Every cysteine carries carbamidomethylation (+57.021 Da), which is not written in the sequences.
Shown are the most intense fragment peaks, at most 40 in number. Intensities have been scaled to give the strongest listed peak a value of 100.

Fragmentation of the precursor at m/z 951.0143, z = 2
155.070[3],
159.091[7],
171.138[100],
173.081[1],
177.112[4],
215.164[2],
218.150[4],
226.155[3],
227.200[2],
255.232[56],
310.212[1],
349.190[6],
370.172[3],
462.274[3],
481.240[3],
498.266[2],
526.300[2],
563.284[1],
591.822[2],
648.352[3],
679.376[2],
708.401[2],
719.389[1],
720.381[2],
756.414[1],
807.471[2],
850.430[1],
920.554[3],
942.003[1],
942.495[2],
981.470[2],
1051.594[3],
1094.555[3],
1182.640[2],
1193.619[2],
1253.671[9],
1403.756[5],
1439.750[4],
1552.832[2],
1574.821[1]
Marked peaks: 1253.671 (b12), 159.091 (W immonium), 349.190 (y3), 1403.756 (y12), 218.150 (y2), 1439.750 (b13), 481.240 (b5-NH3), 1051.594 (b10), 462.274 (y4), 1094.555 (y9), 370.172 (internal PTGN), 920.554 (b9), 226.155 (b2), 648.352 (y5), 807.471 (b8), 498.266 (b5), 1552.832 (b14), 981.470 (y8), 1182.640 (b11), 942.495 (prec-NH3^2), 591.822 (b11^2), 1193.619 (y10), 720.381 (b13^2), 708.401 (b7), 526.300 (b10^2), 850.430 (y7), 310.212 (internal PLV), 719.389 (y6), 1574.821 (y14), 942.003 (prec-H2O^2)
Assignment: KPTGNPLVLMMAWLMAK [99%]
Molecular formula: C87H145N21O20S3
Precursor error: +0.2 ppm
From protein: LD15586p (l(2)k09913, Q7K274)
Position in protein: 141-157
Observed mass: 1900.014 Da

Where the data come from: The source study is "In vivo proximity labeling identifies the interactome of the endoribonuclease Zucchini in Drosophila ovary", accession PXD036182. This one is from Drosophila melanogaster. Sample details: material: ovary; genotype: transgenic Zucchini-TurboID; treatment: bait: Zucchini-TurboID; extract: streptavidin-enriched biotinylated peptides. Protein digestion was performed with trypsin. Precursors were fragmented using HCD; instrument: Orbitrap Eclipse.